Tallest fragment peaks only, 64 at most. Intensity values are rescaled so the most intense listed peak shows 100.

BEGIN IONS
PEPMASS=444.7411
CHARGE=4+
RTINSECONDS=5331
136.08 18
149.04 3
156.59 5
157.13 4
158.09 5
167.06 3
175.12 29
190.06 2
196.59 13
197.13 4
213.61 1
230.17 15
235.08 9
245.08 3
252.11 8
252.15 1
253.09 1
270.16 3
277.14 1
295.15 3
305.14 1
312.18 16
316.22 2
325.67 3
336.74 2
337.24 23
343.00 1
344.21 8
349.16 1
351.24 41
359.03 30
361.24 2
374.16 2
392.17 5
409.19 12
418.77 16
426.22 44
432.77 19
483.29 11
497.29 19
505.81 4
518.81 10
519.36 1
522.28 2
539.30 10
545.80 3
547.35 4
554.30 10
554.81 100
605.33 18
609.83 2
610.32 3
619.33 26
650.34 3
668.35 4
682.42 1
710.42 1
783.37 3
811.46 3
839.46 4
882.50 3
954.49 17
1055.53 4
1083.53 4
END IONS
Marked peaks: 175.12 is y1 +R, 312.18 is y2 +H, 156.59 is y2++, 426.22 is y3 +N, 213.61 is y3++, 539.30 is y4 +I, 270.16 is y4++, 668.35 is y5 +E, 783.37 is y6 +D, 344.21 is b1 +(+229.16)-N, 351.24 is b2++ +K(+229.16), 432.77 is b3++ +Y, 497.29 is b4++ +E, 554.81 is b5++ +D, 619.33 is b6++ +E, 158.09 is y1-NH3, 295.15 is y2-NH3, 409.19 is y3-NH3, 522.28 is y4-NH3, 650.34 is y5-H2O, 325.67 is y5-H2O++, 545.80 is b5-H2O++, 610.32 is b6-H2O++, 316.22 is a1, 245.08 is int(ED), 252.11 is int(NH), 136.08 is imm Y, 230.17 is cleaved tag
Match: (+229.16)-NK(+229.16)YEDEINHR
Estimated confidence: 99%
Modified residues: a TMT 6/10/11-plex tag on the N-terminus and a TMT 6/10/11-plex tag on K2 | Calculated mass: 1774.9368 Da | Explained intensity: 64% | Cleavages seen: 9 of 9 | Organism: Homo sapiens | Neutral mass: 1774.935 Da | Order not fixed by the main ion series: none

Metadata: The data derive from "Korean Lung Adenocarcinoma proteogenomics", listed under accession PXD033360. Source species: Homo sapiens. Experimental condition: material: lung tissue; clinical group: never-smoker lung adenocarcinoma without EGFR or ALK alteration; extract: tryptic peptides, high-pH reversed-phase fraction, global proteome; fraction: 8. The digest was prepared with trypsin. Instrument = Q Exactive; fragmentation = HCD.